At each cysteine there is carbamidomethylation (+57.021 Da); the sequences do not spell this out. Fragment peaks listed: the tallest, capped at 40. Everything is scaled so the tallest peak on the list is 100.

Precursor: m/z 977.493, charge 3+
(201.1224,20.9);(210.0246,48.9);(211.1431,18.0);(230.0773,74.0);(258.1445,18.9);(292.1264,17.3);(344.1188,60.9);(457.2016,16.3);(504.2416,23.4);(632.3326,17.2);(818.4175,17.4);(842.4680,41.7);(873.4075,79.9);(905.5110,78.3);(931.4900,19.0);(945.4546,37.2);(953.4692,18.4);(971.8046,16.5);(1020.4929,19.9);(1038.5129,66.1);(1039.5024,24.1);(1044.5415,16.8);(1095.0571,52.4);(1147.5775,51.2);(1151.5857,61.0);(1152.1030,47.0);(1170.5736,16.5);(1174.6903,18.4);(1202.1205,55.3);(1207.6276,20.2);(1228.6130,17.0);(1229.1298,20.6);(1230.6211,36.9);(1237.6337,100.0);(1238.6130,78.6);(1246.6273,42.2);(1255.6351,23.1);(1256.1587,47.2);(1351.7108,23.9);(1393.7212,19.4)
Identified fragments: y4 504.2416; y5 632.3326; y6 818.4175; y7 931.4900; y9 1147.5775; y10 1246.6273; y11 1393.7212; y17 2+ 1038.5129; y18 2+ 1095.0571; y19 2+ 1151.5857; y20 2+ 1202.1205; y21 2+ 1237.6337; b2 230.0773; b3 344.1188; b4 457.2016; b11 1207.6276; y10-H2O 1228.6130; y21-NH3 2+ 1229.1298; parent-NH3 3+ 971.8046
Putative peptide: NDNIATLLHQSSDKFVSELWKDVDR
Assignment confidence: 99%
Mods: none
Formula: C128H200N36O43
Intensity explained: 51%
Order not shown by the fragments: N1-D2, H9-S11, S12-K14, S17-E18, D22-R25

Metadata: The sample analysed here came from Homo sapiens. Sample conditions: material: lung tissue; clinical group: lung adenocarcinoma tumor; method: nanoLC-MS/MS, Q Exactive Plus, data-dependent, label-free. Fragmentation type: HCD.